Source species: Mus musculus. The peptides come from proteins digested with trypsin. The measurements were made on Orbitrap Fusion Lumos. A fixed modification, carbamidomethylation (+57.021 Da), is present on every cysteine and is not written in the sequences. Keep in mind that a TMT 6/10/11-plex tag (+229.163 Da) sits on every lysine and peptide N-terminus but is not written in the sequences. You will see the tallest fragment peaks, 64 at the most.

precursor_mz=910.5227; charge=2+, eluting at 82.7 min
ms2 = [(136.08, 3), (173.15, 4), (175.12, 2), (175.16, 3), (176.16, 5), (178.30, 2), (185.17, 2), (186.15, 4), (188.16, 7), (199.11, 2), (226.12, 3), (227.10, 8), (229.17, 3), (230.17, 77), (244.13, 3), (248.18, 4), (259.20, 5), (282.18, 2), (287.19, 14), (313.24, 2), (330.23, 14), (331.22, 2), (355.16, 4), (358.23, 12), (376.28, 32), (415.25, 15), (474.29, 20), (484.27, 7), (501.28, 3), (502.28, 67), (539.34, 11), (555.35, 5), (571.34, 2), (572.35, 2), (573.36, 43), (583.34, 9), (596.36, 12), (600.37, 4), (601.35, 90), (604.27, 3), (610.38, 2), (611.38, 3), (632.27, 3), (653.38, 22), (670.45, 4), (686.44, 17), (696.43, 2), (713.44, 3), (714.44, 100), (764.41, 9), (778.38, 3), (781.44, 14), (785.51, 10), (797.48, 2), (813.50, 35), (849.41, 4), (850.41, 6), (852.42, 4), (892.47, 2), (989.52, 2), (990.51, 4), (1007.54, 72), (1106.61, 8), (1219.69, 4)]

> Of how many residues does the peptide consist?
Residue count: 14.

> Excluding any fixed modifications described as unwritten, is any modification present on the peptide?
None.

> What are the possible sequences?
GAGSVLVPEQGGYK
Confidence: 99%

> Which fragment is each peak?
ion	m/z
immonium Y	136.08
int PE-CO	199.11
int GSV-H2O	226.12
int PE	227.10
whole tag	230.17
int GSV	244.13
a1	259.20
b1	287.19
a2	330.23
int PEQ	355.16
b2	358.23
y1	376.28
b3	415.25
a4	474.29
b4-H2O	484.27
b4	502.28
y2	539.34
a5	573.36
b5-H2O	583.34
y3	596.36
b5	601.35
int PEQGGY	632.27
y4	653.38
a6	686.44
b6-H2O	696.43
b6	714.44
y5-NH3	764.41
y5	781.44
a7	785.51
b7	813.50
y6-H2O	892.47
y7-H2O	989.52
y7-NH3	990.51
y7	1007.54
y8	1106.61
y9	1219.69

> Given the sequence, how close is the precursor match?
The m/z calculates to 910.5195, so the error is +3.5 ppm.

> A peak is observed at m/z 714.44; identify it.
m/z 714.44 is labelled b6, which refers to the first 6 residues (GAGSVL), charge 1+.